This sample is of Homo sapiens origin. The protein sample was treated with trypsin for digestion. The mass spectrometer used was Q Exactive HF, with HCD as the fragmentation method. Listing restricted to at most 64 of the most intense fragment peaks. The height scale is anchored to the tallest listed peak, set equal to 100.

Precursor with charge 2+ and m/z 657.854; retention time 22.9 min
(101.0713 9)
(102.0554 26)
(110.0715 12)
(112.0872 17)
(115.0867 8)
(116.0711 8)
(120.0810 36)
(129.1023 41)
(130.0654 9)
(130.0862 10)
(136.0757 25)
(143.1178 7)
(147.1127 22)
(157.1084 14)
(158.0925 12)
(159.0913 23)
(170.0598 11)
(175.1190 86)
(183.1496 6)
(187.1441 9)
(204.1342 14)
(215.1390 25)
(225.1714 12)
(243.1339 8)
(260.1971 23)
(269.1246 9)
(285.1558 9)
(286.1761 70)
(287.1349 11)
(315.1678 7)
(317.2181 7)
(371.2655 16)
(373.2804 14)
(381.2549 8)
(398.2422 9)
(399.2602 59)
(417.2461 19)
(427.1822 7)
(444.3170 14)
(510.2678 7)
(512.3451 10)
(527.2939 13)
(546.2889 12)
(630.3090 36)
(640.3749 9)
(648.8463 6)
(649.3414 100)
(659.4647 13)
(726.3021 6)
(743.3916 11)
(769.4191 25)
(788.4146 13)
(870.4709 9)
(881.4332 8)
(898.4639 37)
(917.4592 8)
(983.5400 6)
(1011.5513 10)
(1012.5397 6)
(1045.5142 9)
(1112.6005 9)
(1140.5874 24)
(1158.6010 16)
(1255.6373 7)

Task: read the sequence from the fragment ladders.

The precursor appears at m/z 657.854 with charge 2+; its neutral mass is 1313.693 Da.

The y series is read from the C-terminus and starts from water plus a proton (19.018):
y1 175.1190: +156.1012 = R
y3 417.2461: +242.1271 = a gap (could be E + L/I, or K + N, in either order)
y4 546.2889: +129.0428 = E
y6 788.4146: +242.1257 = a gap (could be E + L/I, or K + N, in either order)
y7 917.4592: +129.0446 = E
y8 1045.5142: +128.0550 = Q
y9 1158.6010: +113.0868 = L/I
Taking the last y ion from MH+ leaves 156.10 = R

b-ion ladder, read starting at the N-terminus, from a single proton (1.007):
b(n) 527.2939: +526.2866 = a stretch of undetermined residues
b(n) 640.3749: +113.0810 = L/I
b(n) 769.4191: +129.0442 = E
b(n) 898.4639: +129.0448 = E
b(n) 1011.5513: +113.0874 = L/I
b(n) 1140.5874: +129.0361 = E
From the end of the b ladder to the whole peptide (MH+, less water): 156.10 = R

The matching peptide is RLQEIEELER; 1313.694 Da is its calculated mass. The mass differences alone cannot distinguish L from I.

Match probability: 99%
Annotation:
101.0713,imm(Q)
102.0554,imm(E)
112.0872,imm(R-17)
157.1084,y(1)-18
158.0925,y(1)-17
175.1190,y(1)
287.1349,y(2)-17
417.2461,y(3)
510.2678,b(4)-17
527.2939,b(4)
546.2889,y(4)
640.3749,b(5)
648.8463,p-18(2+)
649.3414,p-17(2+)
769.4191,b(6)
788.4146,y(6)
870.4709,a(7)
881.4332,b(7)-17
898.4639,b(7)
917.4592,y(7)
1011.5513,b(8)
1045.5142,y(8)
1112.6005,a(9)
1140.5874,b(9)
1158.6010,y(9)